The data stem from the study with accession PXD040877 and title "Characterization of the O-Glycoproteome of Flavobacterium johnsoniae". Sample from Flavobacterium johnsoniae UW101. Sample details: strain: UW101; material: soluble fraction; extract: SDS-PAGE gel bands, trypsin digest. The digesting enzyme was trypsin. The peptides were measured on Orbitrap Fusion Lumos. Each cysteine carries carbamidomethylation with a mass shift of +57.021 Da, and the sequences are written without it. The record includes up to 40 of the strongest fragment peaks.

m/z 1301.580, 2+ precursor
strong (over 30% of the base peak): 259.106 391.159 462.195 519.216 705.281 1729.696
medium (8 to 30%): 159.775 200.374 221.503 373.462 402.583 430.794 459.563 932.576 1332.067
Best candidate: [+42.0106]-AYNAGADLVVIGTAFENDSHFFDS (tentative, 40%); alternatively none of these (tentative, 60%)
Peak identities: b7 at 705.281 | b4 at 462.195 | b3 at 391.159 | b2-18 at 259.106 | b5 at 519.216